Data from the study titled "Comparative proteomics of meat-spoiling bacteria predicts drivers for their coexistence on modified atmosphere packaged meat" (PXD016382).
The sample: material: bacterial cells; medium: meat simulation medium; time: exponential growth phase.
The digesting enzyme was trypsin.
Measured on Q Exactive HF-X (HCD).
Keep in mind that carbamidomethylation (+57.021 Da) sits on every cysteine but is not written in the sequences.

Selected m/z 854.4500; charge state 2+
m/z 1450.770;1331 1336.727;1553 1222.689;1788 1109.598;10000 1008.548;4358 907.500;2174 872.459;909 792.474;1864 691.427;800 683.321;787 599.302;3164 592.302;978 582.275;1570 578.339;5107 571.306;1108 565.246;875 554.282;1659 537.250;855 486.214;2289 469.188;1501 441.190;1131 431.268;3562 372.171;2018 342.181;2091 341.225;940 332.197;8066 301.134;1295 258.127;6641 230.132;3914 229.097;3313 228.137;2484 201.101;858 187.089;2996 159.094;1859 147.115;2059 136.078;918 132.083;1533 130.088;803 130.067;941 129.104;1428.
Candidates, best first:
#1 AWNNLTTDTIFVGQK [near certain, 99%]
Mods: none
Chemical formula: C77H118N20O24
Theoretical neutral mass: 1706.8628 Da
Mass error: +13.3 ppm
Intensity explained: 85%
Bonds covered: 12 of 14
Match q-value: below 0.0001
Stretches of unproven order: A1-W2, G13-Q14
Interpreted peaks:
147.12  y1 +K
332.20  y3 +GQ
431.27  y4 +V
578.34  y5 +F
691.43  y6 +I
792.47  y7 +T
907.50  y8 +D
1008.55  y9 +T
1109.60  y10 +T
1222.69  y11 +L
1336.73  y12 +N
1450.77  y13 +N
258.13  b2 +AW
372.17  b3 +N
486.21  b4 +N
599.30  b5 +L
129.10  y1-18
130.09  y1-17
469.19  b4-17
582.28  b5-17
683.32  b6-17
230.13  a2
571.31  a5
201.10  internal NN-28
228.14  internal NL
229.10  internal NN
301.13  internal WN
342.18  internal NNL
159.09  immonium W